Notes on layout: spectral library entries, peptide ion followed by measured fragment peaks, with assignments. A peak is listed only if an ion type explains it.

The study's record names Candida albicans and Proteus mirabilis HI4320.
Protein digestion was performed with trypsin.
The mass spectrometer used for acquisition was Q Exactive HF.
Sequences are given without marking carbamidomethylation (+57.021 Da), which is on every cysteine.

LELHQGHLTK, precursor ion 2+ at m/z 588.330
215.14|100% "a2"
243.13|92% "b2"
129.10|78% "y1-H2O"
248.16|71% "y2"
147.11|57% "y1"
251.15|52% "internal-LH"
130.09|39% "y1-NH3"
820.44|34% "y7"
555.33|31% "y5"
815.42|28% "b7"
323.15|27% "internal-HQG"
683.38|26% "y6"
195.09|24% "internal-GH"
666.36|23% "y6-NH3"
223.16|23% "internal-LH-CO"
230.15|23% "y2-H2O"
308.17|22% "internal-GHL"
436.23|20% "internal-LHQG"
361.24|20% "y3"
493.28|18% "b4"
266.13|17% "internal-HQ"
465.28|17% "a4"
460.21|17% "internal-HQGH"
379.21|15% "internal-LHQ"
665.37|14% "y6-H2O"
498.30|13% "y4"
933.52|13% "y8"
621.34|12% "b5"
678.35|12% "b6"
410.72|11% "y7 2+"
380.19|9% "internal-ELH"
Assignment confidence: 99%

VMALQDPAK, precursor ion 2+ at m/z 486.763
315.20|100% "y3"
203.12|67% "a2"
147.11|30% "y1"
742.41|30% "y7"
231.12|25% "b2"
129.10|24% "y1-H2O"
218.15|17% "y2"
244.09|16% "internal-QD"
430.23|14% "y4"
169.10|13% "internal-PA"
141.10|11% "internal-PA-CO"
130.09|11% "y1-NH3"
671.37|10% "y6"
297.19|7% "y3-H2O"
203.09|7% "internal-MA"
873.46|7% "y8"
558.29|6% "y5"
302.15|6% "b3"
428.22|6% "y8-H2O 2+"
412.22|5% "y4-H2O"
313.19|5% "internal-ALQ"
540.28|5% "y5-H2O"
Assignment confidence: 99%

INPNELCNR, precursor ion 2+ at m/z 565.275
902.41|100% "y7"
805.36|63% "y6"
175.12|55% "y1"
449.19|49% "y3"
691.32|46% "y5"
562.28|42% "y4"
341.15|25% "internal-PNE"
228.13|23% "b2"
289.16|18% "y2"
211.11|18% "b2-NH3"
272.14|13% "y2-NH3"
432.17|12% "y3-NH3"
158.09|12% "y1-NH3"
200.14|12% "a2"
885.39|11% "y7-NH3"
454.23|10% "internal-PNEL"
673.31|9% "y5-H2O"
451.71|8% "y7 2+"
Assignment confidence: 99%